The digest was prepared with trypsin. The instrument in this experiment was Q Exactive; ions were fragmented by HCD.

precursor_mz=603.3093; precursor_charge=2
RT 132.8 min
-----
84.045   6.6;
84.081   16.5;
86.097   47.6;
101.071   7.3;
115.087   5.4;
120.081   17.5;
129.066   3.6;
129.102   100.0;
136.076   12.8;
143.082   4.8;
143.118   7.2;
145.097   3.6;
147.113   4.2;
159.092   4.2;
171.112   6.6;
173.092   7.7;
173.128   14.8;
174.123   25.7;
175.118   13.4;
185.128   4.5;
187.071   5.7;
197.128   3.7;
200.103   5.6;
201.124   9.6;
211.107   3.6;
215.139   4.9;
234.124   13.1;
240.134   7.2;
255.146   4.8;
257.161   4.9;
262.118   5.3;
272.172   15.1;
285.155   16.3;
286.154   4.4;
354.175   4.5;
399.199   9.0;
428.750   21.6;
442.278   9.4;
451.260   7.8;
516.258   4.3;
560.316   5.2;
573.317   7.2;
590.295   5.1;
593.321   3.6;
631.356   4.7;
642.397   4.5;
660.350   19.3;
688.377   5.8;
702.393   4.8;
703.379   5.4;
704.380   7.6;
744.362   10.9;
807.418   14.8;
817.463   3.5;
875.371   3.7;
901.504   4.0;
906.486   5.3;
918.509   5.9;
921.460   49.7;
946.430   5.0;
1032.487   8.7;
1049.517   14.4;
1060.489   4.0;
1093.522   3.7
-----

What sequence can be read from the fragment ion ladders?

The precursor sits at m/z 603.3093 with charge 2+, so the neutral mass is 1204.604 Da.

Stepping through the y ions from the C-terminus, beginning from water plus a proton (19.018):
y1 175.118: +156.100 = R
y2 272.172: +97.054 = P
y4 442.278: +170.106 = perhaps A + V, or G + L/I (order unknown)
y5 573.317: +131.039 = M
y6 660.350: +87.033 = S
y7 807.418: +147.068 = F
y8 921.460: +114.042 = N
y9 1049.517: +128.057 = Q
Gap from the last y ion to MH+: 156.09 = V with the terminal +57.02

Starting from a proton (1.007), the b series reads from the N-terminus:
b2 285.155: +284.148 = perhaps Q + R (order unknown)
b3 399.199: +114.044 = N

These singly charged ions give only part of the sequence: [+57.0215]-VQNFSM[gap 170.106]PR.

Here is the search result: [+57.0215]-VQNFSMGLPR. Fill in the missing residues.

The gap of 170.106 is GL, calculated 170.106.
Its calculated mass is 1204.602 Da, and the precursor gives 1204.604.

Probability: 0.85
Ion assignments:
mz,ion
129.102,a1
921.460,y8
86.097,imm L/I
660.350,y6
120.081,imm F
285.155,b2
272.172,y2
807.418,y7
1049.517,y9
175.118,y1
234.124,internal NF-28
442.278,y4
399.199,b3
1032.487,y9-17
101.071,imm Q
143.118,internal GL-28
573.317,y5
171.112,internal GL
84.045,imm Q-17
262.118,internal NF
257.161,a2
255.146,y2-17
516.258,y9-18^2